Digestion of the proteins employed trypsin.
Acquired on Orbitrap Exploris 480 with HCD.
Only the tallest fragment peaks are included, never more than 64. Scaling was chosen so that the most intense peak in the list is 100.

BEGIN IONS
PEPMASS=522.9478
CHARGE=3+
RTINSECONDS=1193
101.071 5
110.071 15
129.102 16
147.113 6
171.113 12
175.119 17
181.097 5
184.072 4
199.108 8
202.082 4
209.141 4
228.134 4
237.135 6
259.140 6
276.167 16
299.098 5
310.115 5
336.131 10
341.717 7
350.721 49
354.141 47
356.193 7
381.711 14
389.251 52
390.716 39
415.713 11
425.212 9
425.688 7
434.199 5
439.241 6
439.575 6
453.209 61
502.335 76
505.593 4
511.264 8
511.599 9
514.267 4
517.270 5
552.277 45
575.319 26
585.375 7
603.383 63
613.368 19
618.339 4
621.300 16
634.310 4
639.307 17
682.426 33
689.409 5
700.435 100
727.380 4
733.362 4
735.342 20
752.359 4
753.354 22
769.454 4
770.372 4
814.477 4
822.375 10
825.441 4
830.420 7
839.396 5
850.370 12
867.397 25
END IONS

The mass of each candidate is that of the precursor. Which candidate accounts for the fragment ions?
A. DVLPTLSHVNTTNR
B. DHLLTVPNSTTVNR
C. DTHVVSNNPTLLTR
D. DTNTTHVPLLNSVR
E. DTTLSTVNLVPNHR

C - DTHVVSNNPTLLTR. Matched fragment ions of the b and y series: 1 for A, 1 for B, 15 for C, 1 for D and 1 for E.

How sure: 99%
What each peak is:
110.071 → immonium H
171.113 → internal-PT-CO
175.119 → y1
181.097 → internal-PT-H2O
184.072 → internal-SN-H2O
199.108 → internal-PT
202.082 → internal-SN
209.141 → internal-HV-CO
237.135 → internal-HV
259.140 → y2-NH3
276.167 → y2
336.131 → b3-H2O
341.717 → y6-H2O++
350.721 → y6++
354.141 → b3
389.251 → y3
425.212 → a4
425.688 → b8-NH3++
434.199 → b8++
453.209 → b4
502.335 → y4
517.270 → p-NH3+++
552.277 → b5
585.375 → y5-H2O
603.383 → y5
621.300 → b6-H2O
639.307 → b6
682.426 → y6-H2O
700.435 → y6
735.342 → b7-H2O
753.354 → b7
814.477 → y7
839.396 → a8
850.370 → b8-NH3
867.397 → b8